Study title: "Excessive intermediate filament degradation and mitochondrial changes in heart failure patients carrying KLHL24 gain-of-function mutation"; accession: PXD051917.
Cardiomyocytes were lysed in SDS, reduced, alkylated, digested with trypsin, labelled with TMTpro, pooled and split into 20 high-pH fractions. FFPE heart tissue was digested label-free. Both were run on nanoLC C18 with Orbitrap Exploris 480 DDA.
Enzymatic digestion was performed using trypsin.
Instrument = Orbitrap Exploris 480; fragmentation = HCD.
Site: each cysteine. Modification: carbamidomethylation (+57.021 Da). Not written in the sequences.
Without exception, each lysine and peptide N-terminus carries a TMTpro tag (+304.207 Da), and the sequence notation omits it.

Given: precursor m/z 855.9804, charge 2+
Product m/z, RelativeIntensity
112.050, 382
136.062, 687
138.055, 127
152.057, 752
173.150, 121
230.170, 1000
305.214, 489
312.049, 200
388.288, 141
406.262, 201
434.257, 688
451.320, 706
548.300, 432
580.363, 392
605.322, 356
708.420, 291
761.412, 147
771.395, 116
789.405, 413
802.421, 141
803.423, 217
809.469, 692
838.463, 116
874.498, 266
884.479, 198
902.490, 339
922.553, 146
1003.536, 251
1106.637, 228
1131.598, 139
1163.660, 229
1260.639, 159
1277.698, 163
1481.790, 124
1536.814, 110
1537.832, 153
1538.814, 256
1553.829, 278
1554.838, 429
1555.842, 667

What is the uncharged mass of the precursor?
The m/z less the proton mass (1.00728), all multiplied by 2, is 1709.946 Da.

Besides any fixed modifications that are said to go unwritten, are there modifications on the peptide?
The answer is no.

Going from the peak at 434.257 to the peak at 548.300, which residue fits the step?
Between the peaks lies a gap of 114.043, matching asparagine (N), for which the residue mass is 114.043.

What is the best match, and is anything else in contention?
ENGPSITQEK (0.99)

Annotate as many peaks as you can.
| m/z | ion |
|---|---|
| 451.320 | y_1 |
| 580.363 | y_2 |
| 708.420 | y_3 |
| 809.469 | y_4 |
| 922.553 | y_5 |
| 1106.637 | y_7 |
| 1163.660 | y_8 |
| 1277.698 | y_9 |
| 434.257 | b_1 |
| 548.300 | b_2 |
| 605.322 | b_3 |
| 789.405 | b_5 |
| 902.490 | b_6 |
| 1003.536 | b_7 |
| 1131.598 | b_8 |
| 1260.639 | b_9 |
| 771.395 | b_5-H2O |
| 884.479 | b_6-H2O |
| 406.262 | a_1 |
| 761.412 | a_5 |
| 874.498 | a_6 |
| 305.214 | tag ion |